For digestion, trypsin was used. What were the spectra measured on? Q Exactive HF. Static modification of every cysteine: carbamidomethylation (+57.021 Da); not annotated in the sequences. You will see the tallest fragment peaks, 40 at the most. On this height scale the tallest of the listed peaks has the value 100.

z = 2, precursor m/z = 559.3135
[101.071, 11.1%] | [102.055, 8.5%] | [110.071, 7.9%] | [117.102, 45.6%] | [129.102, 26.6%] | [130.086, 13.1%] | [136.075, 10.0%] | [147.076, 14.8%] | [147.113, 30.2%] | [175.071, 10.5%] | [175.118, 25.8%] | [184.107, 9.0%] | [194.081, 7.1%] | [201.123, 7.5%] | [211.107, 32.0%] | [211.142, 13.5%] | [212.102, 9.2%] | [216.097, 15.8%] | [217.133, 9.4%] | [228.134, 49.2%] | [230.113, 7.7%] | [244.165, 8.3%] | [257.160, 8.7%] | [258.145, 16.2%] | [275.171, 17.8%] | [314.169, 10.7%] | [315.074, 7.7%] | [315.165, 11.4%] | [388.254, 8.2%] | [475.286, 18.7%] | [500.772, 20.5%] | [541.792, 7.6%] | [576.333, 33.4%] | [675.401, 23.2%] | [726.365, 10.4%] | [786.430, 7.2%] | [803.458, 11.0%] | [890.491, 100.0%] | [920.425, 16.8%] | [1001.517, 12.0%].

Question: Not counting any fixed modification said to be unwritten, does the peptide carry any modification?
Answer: Nope.

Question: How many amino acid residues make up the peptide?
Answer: The peptide has 10 residues.

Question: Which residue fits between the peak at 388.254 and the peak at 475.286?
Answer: The gap is 87.032, which matches serine (S), residue mass 87.032.

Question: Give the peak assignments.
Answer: 147.113 = y1+, 275.171 = y2+, 388.254 = y3+, 475.286 = y4+, 576.333 = y5+, 675.401 = y6+, 803.458 = y7+, 890.491 = y8+, 228.134 = b2+, 315.165 = b3+, 129.102 = y1-H2O+, 130.086 = y1-NH3+, 257.160 = y2-H2O+, 258.145 = y2-NH3+, 786.430 = y7-NH3+, 1001.517 = y9-NH3+, 500.772 = y9-H2O++, 211.107 = b2-NH3+, 201.123 = int VT, 216.097 = int QS, 101.071 = immonium Q

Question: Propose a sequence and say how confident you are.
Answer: VQSQVTSIQK (confidence 99%)

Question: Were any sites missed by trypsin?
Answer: Missed sites: 0.

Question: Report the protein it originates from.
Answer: Kinesin heavy chain (LOC116298351, A0A6P8I266, Actinia tenebrosa), residues 476 to 485 (shared; other genes: 1).

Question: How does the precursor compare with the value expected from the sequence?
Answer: Compared with the calculated m/z (559.3142), the error amounts to -1.3 ppm.